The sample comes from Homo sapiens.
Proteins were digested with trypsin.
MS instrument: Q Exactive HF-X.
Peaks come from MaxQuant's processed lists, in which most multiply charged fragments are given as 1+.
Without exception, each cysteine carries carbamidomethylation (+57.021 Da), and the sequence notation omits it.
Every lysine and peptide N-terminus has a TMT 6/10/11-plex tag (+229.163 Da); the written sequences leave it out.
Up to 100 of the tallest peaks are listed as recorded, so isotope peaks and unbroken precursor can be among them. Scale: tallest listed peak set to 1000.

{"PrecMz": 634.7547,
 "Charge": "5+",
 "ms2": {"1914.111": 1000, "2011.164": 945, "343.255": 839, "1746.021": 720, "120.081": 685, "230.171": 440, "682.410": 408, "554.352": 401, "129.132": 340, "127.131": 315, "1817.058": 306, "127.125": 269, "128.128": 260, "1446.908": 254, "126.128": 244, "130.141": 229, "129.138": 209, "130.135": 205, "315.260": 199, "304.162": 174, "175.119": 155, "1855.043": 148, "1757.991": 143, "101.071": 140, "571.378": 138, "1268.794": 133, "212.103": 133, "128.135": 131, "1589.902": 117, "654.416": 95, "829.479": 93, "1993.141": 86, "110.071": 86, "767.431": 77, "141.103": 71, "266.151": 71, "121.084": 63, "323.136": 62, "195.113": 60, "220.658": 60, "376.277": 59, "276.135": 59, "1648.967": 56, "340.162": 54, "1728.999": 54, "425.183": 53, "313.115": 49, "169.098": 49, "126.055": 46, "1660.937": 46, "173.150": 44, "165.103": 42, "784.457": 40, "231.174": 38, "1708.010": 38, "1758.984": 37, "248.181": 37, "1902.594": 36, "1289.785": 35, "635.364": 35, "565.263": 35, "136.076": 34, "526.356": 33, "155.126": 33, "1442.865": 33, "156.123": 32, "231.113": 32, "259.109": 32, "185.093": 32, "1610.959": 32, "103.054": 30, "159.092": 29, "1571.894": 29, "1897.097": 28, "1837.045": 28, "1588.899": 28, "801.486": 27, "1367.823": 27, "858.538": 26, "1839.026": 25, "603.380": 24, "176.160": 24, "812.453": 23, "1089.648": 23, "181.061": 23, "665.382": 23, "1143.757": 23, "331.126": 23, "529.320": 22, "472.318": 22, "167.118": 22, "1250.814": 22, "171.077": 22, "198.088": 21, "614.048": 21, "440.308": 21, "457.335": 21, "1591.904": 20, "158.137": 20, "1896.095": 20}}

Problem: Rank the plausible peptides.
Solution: IPNQFQSDPPAPSDKSVKIEER (99%)

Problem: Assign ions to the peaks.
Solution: immonium Q = 101.071; immonium F = 120.081; immonium F iso1 = 121.084; reporter ion = 126.128; reporter ion = 127.125; reporter ion = 127.131; reporter ion = 128.128; reporter ion = 128.135; reporter ion = 129.132; reporter ion = 129.138; reporter ion = 130.135; reporter ion = 130.141; internal PA-CO = 141.103; internal PP-CO = 167.118; internal PA = 169.098; y(1) = 175.119; internal PS = 185.093; internal PP = 195.113; internal PN = 212.103; intact tag = 230.171; intact tag iso1 = 231.174; internal PPA = 266.151; internal QF = 276.135; y(2) = 304.162; internal QSD-H2O = 313.115; a(1) = 315.260; internal QSD = 331.126; internal PNQ = 340.162; b(1) = 343.255; b(2) = 440.308; internal VK = 457.335; a(3) = 526.356; b(3) = 554.352; internal PPAPSD = 565.263; a(4) = 654.416; b(4)-NH3 = 665.382; b(4) = 682.410; a(5) = 801.486; b(5)-NH3 = 812.453; b(5) = 829.479; y(7) = 1089.648; y(8) = 1446.908; y(10) = 1648.967; y(11)-NH3 = 1728.999; y(11) = 1746.021; y(12) = 1817.058; y(13)-H2O = 1896.095; y(13)-NH3 = 1897.097; y(13) = 1914.111; y(14)-H2O = 1993.141; y(14) = 2011.164

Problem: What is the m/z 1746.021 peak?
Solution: m/z 1746.021 = y(11); the last 11 residues (PSDKSVKIEER), charge 1+.

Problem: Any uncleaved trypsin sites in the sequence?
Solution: missed=2; after K15 and K18.